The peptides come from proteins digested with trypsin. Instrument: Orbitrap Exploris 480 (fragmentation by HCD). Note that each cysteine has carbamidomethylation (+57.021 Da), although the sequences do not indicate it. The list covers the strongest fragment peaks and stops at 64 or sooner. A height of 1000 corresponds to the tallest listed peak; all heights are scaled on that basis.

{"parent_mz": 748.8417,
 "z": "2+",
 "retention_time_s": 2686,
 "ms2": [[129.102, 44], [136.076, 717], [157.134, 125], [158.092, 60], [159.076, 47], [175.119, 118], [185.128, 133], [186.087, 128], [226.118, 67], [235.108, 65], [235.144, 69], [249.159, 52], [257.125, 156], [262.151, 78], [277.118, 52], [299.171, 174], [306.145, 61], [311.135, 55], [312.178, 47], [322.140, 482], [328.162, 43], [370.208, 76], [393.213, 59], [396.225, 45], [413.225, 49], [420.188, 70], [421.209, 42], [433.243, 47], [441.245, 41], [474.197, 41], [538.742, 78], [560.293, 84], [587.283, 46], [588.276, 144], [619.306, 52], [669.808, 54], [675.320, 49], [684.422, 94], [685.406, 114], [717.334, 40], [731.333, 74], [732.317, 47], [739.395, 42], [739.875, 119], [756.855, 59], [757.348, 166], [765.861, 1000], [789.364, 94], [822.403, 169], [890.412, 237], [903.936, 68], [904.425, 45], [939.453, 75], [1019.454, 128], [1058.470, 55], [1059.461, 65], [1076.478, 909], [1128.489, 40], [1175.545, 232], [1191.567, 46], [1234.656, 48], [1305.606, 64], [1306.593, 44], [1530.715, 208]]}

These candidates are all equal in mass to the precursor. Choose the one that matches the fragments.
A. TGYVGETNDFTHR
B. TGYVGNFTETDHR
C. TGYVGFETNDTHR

A.

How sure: 99%
Fragment assignments:
ion	m/z
Imm-Y	136.076
y1-NH3+	158.092
b2+	159.076
y1+	175.119
y2+	312.178
b3+	322.140
a4+	393.213
y3+	413.225
b4+	421.209
y9++	538.742
y4+	560.293
y10++	588.276
y11++	669.808
y5+	675.320
y6+	789.364
y7+	890.412
y8+	1019.454
y9-H2O+	1058.470
y9+	1076.478
y10+	1175.545
Looks chimeric with: LANAAYIPQNDNTNKTDQQK, 3+, precursor 749.70. Ions: b2+ 185.128, b3+ 299.171, b4+ 370.208, b5+ 441.245, y5+ 619.306, y10+ 1191.567, y11+ 1305.606, y13+ 1530.715